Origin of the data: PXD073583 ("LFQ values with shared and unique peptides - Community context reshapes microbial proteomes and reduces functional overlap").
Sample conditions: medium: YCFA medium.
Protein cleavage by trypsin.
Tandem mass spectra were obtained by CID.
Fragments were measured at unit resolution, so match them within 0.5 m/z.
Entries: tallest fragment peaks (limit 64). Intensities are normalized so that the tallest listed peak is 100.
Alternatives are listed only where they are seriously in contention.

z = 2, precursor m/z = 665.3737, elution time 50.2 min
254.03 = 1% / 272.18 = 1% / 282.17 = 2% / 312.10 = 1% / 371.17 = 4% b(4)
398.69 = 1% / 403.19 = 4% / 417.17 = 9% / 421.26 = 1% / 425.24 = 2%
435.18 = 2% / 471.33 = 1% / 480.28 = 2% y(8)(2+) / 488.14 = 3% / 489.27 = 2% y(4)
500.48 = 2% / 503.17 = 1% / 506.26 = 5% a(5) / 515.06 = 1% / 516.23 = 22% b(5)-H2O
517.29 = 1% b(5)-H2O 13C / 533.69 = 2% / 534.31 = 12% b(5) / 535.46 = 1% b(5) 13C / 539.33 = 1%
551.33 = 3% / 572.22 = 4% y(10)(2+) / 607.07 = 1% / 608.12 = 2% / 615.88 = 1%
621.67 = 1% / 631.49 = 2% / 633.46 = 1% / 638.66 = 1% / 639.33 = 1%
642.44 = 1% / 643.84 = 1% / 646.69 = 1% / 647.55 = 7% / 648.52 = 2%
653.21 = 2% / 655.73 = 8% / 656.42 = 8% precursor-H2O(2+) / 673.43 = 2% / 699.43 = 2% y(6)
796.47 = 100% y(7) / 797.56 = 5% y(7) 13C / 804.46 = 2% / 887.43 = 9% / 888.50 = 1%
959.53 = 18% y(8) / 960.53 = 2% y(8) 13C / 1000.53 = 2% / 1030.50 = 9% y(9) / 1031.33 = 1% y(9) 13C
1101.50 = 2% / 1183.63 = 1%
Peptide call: VSIAYPPLENVK
Estimated probability: 0.99
Modifications: none | Chemical formula: C62H100N14O18 | Explained intensity: 69% | Backbone bonds with an ion: 6 of 11 | Protein: Radical SAM superfamily enzyme YgiQ, UPF0313 family (SAMN02745229_01317, A0A1M5XTU6) | Location: 3-14 | Organism: Butyrivibrio fibrisolvens | Precursor neutral mass: 1328.733 Da | Order not shown by the fragments: V1-S2, P7-L8, E9-K12